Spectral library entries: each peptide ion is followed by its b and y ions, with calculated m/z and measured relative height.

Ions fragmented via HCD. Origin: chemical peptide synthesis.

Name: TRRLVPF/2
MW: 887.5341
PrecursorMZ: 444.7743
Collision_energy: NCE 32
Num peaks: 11
166.0863 10 y1
258.1561 20 b2
263.1390 999 y2
264.1743 90 b4^2
313.7085 190 b5^2
362.2348 60 b6^2
394.2505 30 y6^2
414.2572 40 b3
527.3412 20 b4
626.4097 40 b5
631.3926 60 y5

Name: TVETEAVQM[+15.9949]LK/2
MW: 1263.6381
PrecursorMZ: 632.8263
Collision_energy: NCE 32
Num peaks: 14
147.1128 90 y1
201.1234 999 b2
260.1969 70 y2
330.1660 180 b3
407.2323 250 y3
431.2137 30 b4
468.2469 10 y8^2
535.2908 340 y4
631.2933 20 b6
634.3593 300 y5
705.3964 390 y6
834.4390 210 y7
935.4866 330 y8
1064.5293 470 y9

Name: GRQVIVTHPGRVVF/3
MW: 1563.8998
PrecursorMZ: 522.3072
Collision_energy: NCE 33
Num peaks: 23
166.0863 60 y1
214.1299 10 b2
277.6741 20 b5^2
327.2083 20 b6^2
337.7029 160 y6^2
377.7321 30 b7^2
406.2323 80 y7^2
441.2568 80 b4
446.2616 100 b8^2
456.7561 20 y8^2
554.3409 130 b5
577.3456 60 y5
601.3492 10 b11^2
650.8835 10 b12^2
653.4093 130 b6
674.3984 999 y6
676.3959 30 y12^2
700.4177 20 b13^2
754.4570 320 b7
811.4573 60 y7
891.5159 40 b8
912.5050 50 y8
1011.5734 10 y9

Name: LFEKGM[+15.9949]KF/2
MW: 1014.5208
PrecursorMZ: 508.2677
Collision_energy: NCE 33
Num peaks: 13
166.0863 959 y1
261.1598 559 b2
294.1812 260 y2
378.1915 170 y6^2
390.2024 110 b3
425.7282 100 b7^2
451.7257 769 y7^2
498.2381 390 y4
518.2973 40 b4
626.3331 470 y5
722.3542 170 b6
755.3756 999 y6
902.4440 519 y7

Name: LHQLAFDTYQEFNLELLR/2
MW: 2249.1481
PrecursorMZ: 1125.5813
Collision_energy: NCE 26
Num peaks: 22
175.1190 125 y1
251.1503 999 b2
379.2088 874 b3
401.2871 250 y3
492.2929 624 b4
530.3297 250 y4
563.3300 874 b5
710.3984 500 b6
757.4567 250 y6
825.4254 375 b7
904.5251 250 y7
926.4730 125 b8
1000.5098 375 y16^2
1033.5676 250 y8
1069.0393 375 y17^2
1089.5364 250 b9
1161.6262 375 y9
1324.6896 250 y10
1425.7373 375 y11
1540.7642 375 y12
1687.8326 250 y13
1758.8698 125 y14

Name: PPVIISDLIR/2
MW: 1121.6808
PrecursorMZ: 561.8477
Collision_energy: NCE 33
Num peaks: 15
175.1190 310 y1
195.1128 120 b2
294.1812 250 b3
401.2871 260 y3
407.2653 190 b4
513.3213 539 y9^2
516.3140 70 y4
520.3494 70 b5
603.3461 420 y5
716.4301 699 y6
722.4083 150 b7
829.5142 999 y7
835.4924 50 b8
928.5826 430 y8
1025.6354 669 y9

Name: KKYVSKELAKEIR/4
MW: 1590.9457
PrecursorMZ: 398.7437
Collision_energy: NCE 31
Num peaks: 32
129.1022 999 b2^2
175.1190 290 y1
257.1972 30 b2
273.1739 70 y4^2
288.2030 490 y2
308.6925 60 y5^2
329.5380 10 y8^3
358.5486 50 y9^3
365.2345 110 y6^2
367.7316 20 b6^2
391.5714 10 y10^3
417.2456 629 y3
420.2605 30 b3
429.7558 150 y7^2
432.2529 30 b7^2
435.5906 10 b11^3
445.9259 70 y11^3
488.6242 260 y12^3
488.7949 30 b8^2
493.8033 180 y8^2
519.3289 30 b4
524.3135 50 b9^2
537.3193 350 y9^2
545.3406 250 y4
586.8535 170 y10^2
588.3610 20 b10^2
606.3610 40 b5
616.3777 230 y5
668.3852 130 y11^2
729.4617 110 y6
858.5043 100 y7
1073.6313 20 y9

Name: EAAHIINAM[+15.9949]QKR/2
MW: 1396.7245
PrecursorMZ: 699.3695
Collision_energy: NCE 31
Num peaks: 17
175.1190 261 y1
201.0870 43 b2
409.1830 739 b4
431.2725 43 y3
522.2671 608 b5
563.8111 608 y9^2
578.3079 43 y4
599.3297 261 y10^2
634.8483 130 y11^2
635.3511 217 b6
649.3450 130 y5
749.3940 43 b7
763.3879 434 y6
876.4720 999 y7
989.5561 608 y8
1126.6150 87 y9
1223.6201 43 b11